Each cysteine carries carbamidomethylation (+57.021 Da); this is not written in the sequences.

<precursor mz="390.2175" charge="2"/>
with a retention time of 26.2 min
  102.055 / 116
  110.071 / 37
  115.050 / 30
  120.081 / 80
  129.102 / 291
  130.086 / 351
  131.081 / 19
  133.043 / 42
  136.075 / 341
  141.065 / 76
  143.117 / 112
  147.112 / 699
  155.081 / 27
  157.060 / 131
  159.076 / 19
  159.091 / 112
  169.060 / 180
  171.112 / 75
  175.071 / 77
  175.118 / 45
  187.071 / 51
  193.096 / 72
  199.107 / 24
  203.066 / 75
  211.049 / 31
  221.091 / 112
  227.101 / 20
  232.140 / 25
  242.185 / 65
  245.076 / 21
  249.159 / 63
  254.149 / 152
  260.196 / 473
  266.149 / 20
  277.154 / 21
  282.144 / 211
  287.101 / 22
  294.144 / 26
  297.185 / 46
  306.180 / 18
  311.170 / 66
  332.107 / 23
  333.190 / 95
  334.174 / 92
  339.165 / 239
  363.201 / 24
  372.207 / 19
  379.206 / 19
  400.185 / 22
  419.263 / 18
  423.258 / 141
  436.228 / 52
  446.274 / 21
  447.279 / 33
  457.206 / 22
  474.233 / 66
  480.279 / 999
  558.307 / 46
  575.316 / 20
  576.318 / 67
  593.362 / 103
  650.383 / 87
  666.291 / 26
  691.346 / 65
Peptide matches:
#1 EGLGYIK: 99%
Modifications: none
Monoisotopic mass: 778.4225 Da
Matched intensity: 73%
Backbone bonds with an ion: 6 of 6
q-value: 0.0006
From protein: Calmodulin-like protein 12 (LOC116305655, A0A6P8IVY0)
Neutral mass: 778.420 Da
Peak annotations: a1 at 102.055, y1-H2O at 129.102, y1-NH3 at 130.086, Y immonium at 136.075, int GL-CO at 143.117, y1 at 147.112, a2 at 159.076, b2-H2O at 169.060, int GL at 171.112, b2 at 187.071, int GY-CO at 193.096, int GY at 221.091, y2-H2O at 242.185, int YI-CO at 249.159, y2 at 260.196, int YI at 277.154, b3-H2O at 282.144, y5^2 at 297.185, int LGY at 334.174, b4-H2O at 339.165, y3 at 423.258, y4 at 480.279, y5 at 593.362, y6 at 650.383

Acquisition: Species of origin: Actinia fragacea. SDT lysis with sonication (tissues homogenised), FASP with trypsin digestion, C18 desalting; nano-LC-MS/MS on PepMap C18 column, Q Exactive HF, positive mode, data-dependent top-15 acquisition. Recorded for this sample: extract: SDT buffer protein extract, trypsin digest. The peptides result from digestion with trypsin. Acquired on Q Exactive HF with HCD.